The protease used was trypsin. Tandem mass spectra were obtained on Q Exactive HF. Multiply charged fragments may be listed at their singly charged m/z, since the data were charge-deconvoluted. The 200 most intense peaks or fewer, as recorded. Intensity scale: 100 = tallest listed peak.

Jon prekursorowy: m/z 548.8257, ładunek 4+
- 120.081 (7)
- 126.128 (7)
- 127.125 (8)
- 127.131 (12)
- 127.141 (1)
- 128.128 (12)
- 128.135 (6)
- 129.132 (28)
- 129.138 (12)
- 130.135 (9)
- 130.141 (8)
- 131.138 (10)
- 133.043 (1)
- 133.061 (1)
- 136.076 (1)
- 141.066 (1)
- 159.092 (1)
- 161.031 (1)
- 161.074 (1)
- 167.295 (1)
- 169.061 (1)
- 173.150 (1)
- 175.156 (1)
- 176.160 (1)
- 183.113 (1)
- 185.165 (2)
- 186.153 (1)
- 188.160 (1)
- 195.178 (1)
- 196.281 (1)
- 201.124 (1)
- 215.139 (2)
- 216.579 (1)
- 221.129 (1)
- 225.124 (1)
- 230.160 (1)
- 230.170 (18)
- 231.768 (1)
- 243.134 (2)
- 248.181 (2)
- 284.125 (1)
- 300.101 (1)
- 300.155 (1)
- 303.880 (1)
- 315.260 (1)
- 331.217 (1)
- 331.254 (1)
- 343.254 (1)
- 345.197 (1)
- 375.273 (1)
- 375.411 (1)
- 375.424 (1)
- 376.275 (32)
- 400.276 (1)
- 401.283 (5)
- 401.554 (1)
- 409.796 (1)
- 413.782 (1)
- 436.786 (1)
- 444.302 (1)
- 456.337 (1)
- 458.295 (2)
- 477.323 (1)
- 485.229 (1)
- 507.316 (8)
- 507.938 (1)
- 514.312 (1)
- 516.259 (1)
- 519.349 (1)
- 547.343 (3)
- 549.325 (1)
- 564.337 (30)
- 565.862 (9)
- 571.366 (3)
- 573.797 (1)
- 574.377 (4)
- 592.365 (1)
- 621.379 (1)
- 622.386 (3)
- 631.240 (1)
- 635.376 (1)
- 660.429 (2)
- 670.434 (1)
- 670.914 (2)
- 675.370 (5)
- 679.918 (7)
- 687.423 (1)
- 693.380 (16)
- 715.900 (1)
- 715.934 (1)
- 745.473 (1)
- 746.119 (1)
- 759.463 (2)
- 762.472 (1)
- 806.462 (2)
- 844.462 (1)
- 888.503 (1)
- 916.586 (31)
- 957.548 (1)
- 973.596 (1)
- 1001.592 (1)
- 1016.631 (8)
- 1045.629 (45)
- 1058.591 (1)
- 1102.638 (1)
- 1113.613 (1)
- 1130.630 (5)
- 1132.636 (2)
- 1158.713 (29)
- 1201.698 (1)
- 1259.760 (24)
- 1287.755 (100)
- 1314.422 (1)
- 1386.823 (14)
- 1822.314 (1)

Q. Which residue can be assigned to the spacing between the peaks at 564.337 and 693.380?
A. Gap 129.043: glutamate (E), residue mass 129.043.

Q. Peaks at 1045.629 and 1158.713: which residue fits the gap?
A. It works out to 113.084, which fits leucine or isoleucine (L/I) (residue mass 113.084).

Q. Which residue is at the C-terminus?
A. That is lysine (K).

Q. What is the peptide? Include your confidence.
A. [+229.1629]-TLK[+229.1629]DELEVIEGMK[+229.1629]
Chance of being right: 99%

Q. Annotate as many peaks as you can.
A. y1 = 376.275; y2 = 507.316; y3 = 564.337; y4 = 693.380; y5 = 806.462; b1 = 331.217; b2 = 444.302; b3++ = 401.283; b4 = 916.586; b5 = 1045.629; b6 = 1158.713; b7 = 1287.755; b8 = 1386.823; y4-H2O = 675.370; y6-NH3 = 888.503; y8-NH3 = 1130.630; b5-H2O++ = 514.312; b7-H2O++ = 635.376; a7 = 1259.760; int EL-CO = 215.139; int EL-H2O = 225.124; int EL = 243.134; int IEG = 300.155; cleaved tag = 230.170; tag reporter = 126.128; tag reporter = 127.125; tag reporter = 127.131; tag reporter = 128.128; tag reporter = 128.135; tag reporter = 129.132; tag reporter = 129.138; tag reporter = 130.135; tag reporter = 130.141; tag reporter = 131.138

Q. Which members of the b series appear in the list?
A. b1, b2, b3, b4, b5, b6, b7 and b8.

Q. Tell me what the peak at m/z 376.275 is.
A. Assignment for m/z 376.275: y1, i.e. the last residue (K), charge 1+.

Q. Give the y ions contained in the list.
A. y1, y2, y3, y4 and y5.

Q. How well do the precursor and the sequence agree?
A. The theoretical value, m/z 548.8258, yields a relative error of -0.2 ppm.